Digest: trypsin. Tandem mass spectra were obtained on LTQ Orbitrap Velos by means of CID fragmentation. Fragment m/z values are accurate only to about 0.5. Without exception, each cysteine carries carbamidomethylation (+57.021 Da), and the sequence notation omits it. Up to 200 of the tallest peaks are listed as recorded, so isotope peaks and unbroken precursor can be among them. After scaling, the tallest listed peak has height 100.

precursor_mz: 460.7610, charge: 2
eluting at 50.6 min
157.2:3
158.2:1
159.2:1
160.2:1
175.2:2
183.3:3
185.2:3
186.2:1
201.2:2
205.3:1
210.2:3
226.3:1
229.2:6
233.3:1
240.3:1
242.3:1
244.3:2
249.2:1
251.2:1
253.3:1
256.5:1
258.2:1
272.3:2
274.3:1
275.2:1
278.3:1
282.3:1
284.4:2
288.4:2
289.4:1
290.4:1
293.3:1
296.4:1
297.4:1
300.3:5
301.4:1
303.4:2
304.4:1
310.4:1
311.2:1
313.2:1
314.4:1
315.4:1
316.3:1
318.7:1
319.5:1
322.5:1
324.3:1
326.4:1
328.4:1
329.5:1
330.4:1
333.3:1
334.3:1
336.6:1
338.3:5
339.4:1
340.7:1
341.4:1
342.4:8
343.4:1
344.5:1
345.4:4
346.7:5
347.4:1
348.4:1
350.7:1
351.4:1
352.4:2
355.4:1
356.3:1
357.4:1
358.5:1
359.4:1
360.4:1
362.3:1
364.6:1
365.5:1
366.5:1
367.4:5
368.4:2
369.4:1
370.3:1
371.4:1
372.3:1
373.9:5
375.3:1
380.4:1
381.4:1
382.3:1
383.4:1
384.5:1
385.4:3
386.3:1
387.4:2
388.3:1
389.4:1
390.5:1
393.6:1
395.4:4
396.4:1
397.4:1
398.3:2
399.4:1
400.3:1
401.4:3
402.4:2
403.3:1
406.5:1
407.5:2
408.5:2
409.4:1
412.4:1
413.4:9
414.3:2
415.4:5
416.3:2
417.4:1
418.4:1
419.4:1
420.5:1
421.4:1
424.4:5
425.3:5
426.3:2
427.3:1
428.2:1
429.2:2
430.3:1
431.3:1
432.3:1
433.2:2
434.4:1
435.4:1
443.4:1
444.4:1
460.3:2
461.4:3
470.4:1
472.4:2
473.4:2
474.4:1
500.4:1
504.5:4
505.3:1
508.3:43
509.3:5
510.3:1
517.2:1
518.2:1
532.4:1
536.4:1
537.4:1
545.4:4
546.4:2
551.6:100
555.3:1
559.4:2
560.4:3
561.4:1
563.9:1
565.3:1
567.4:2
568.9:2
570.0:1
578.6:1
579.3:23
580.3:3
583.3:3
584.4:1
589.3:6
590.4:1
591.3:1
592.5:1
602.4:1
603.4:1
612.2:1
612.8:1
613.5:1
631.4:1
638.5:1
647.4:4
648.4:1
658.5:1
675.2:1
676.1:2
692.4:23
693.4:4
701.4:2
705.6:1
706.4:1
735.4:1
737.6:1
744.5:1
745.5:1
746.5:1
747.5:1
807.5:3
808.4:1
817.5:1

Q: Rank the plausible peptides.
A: LDLAGLYR
Estimated confidence: near certain
Not ruled out: none

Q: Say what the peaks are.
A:
157.2: y(1)-H2O
175.2: y(1)
201.2: a(2)
229.2: b(2)
338.3: y(2)
342.4: b(3)
413.4: b(4)
414.3: b(4) isotope
508.3: y(4)
509.3: y(4) isotope
579.3: y(5)
580.3: y(5) isotope
692.4: y(6)
693.4: y(6) isotope
807.5: y(7)
808.4: y(7) isotope

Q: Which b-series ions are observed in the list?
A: b2, b3 and b4.